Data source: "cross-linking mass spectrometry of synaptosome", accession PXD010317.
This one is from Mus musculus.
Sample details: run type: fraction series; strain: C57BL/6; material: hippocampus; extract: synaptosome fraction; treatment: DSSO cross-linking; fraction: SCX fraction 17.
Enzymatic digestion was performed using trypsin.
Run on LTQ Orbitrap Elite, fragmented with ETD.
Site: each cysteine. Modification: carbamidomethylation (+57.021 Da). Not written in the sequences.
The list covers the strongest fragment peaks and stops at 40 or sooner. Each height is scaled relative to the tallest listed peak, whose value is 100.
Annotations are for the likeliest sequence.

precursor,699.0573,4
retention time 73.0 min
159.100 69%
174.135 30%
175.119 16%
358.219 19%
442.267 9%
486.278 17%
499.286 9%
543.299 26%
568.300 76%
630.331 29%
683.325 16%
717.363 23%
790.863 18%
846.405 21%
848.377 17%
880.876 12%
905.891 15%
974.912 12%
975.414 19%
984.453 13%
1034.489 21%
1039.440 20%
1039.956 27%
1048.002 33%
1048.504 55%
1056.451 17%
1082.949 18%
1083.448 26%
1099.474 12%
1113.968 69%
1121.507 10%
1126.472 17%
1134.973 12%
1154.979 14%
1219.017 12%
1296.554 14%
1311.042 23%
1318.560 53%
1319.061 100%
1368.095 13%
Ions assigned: y1 at 175.12 | z1 at 159.10 | z4 at 568.30 | z5 at 683.33 | z8 at 984.45 | z9 at 1099.47 | z15^2+ at 880.88 | z17^2+ at 974.91 | z18^2+ at 1039.44 | z19^2+ at 1082.95 | z20^2+ at 1126.47 | z21^2+ at 1154.98 | z22^2+ at 1219.02 | z24^2+ at 1311.04 | c1 at 174.14 | c3 at 358.22 | c4 at 486.28 | c5 at 543.30 | c6 at 630.33 | c7 at 717.36 | c8 at 846.41 | c10 at 1034.49 | c11 at 1121.51 | c15^2+ at 790.86 | c16^2+ at 848.38 | c17^2+ at 905.89 | c20^2+ at 1056.45 | c21^2+ at 1113.97 | c24^2+ at 1318.56 | z17^2+ 13C at 975.41 | z19^2+ 13C at 1083.45 | c24^2+ 13C at 1319.06
Best match: RSPQGSSESTSSDKEDDEATDYVFR
Conf.: 99%
Close rivals: none
Chemical formula: C113H173N33O50
Theoretical neutral mass: 2792.2009 Da
Intensity explained: 83%
Bond coverage: 15 of 24
Observed mass: 2792.200 Da
Order taken from the database: S2-P3, S9-T10, S12-E15, E18-T20, Y22-F24